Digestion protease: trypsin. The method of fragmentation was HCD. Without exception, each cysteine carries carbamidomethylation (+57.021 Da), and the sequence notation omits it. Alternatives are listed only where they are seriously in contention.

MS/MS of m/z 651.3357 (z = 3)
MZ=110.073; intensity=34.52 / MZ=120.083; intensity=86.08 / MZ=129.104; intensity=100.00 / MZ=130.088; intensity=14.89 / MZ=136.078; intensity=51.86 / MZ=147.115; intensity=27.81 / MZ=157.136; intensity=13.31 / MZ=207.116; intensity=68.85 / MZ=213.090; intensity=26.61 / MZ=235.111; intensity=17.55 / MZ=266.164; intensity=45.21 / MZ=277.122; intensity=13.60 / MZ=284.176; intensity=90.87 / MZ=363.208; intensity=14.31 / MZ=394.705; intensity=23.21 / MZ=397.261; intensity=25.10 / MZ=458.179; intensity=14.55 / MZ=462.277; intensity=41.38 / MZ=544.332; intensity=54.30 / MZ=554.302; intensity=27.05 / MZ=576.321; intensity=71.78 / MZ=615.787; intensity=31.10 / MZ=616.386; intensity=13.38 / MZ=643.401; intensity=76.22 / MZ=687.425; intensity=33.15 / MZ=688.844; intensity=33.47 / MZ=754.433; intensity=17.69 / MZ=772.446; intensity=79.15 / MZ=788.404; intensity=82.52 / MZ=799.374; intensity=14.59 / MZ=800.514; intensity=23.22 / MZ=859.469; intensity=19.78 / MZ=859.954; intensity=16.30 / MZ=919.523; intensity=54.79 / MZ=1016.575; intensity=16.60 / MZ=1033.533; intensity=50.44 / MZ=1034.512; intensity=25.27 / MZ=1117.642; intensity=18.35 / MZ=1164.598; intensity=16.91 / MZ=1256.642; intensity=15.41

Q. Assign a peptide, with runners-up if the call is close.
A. {"AYKVNPDMNFEVFIHK": "confident"}

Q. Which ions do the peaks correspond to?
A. {"110.073": "Imm-H", "120.083": "Imm-F", "129.104": "y(1)-H2O", "130.088": "y(1)-NH3", "136.078": "Imm-Y", "147.115": "y(1)", "207.116": "a(2)", "213.090": "internal-PD", "235.111": "b(2)", "266.164": "y(2)-H2O", "277.122": "internal-FE", "284.176": "y(2)", "363.208": "b(3)", "394.705": "b(7)++", "397.261": "y(3)", "458.179": "internal-NPDM", "462.277": "b(4)", "544.332": "y(4)", "576.321": "b(5)", "643.401": "y(5)", "688.844": "y(11)++", "754.433": "y(6)-H2O", "772.446": "y(6)", "788.404": "b(7)", "919.523": "y(7)", "1164.598": "y(9)"}